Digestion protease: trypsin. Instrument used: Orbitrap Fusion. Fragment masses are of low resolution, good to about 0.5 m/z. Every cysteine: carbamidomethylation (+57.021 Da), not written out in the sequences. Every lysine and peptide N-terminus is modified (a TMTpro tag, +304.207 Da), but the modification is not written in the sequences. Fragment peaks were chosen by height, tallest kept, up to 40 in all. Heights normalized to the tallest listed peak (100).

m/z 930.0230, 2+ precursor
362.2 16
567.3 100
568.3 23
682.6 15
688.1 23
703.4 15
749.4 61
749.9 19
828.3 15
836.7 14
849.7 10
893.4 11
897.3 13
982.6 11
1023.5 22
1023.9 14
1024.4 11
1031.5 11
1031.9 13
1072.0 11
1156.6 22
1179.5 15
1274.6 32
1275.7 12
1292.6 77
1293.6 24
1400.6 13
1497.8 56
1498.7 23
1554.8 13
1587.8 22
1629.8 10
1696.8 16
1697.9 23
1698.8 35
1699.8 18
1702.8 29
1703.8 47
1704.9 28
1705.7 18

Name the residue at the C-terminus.
Arginine (R).

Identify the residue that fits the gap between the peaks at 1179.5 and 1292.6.
The two peaks differ by 113.1; this matches leucine or isoleucine (L/I), residue mass 113.1.

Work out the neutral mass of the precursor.
Neutral mass: 1858.031 Da; formula: (m/z − 1.00728) × 2.

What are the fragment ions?
y5 = 567.3, y9 = 982.6, y11 +SS = 1156.6, y13 +PF = 1400.6, y14 +P = 1497.8, y14²⁺ = 749.4, b1 +G = 362.2, b4 +PPF = 703.4, b9 = 1179.5, b10 +I = 1292.6, b13 +PVV = 1587.8, b10-H2O = 1274.6, y5+i = 568.3, b10-H2O+i = 1275.7, b10+i = 1293.6, y14+i = 1498.7

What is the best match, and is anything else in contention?
GPPFSSSQSIPVVPR
Confidence: very high
Not ruled out: -

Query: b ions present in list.
b1, b4, b9, b10 and b13.

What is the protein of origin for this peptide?
Adhesion G-protein coupled receptor G2 (EGK_20311, A0A8J8Y8Z3), residues 252 to 266.

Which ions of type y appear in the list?
y5, y9, y11, y13 and y14.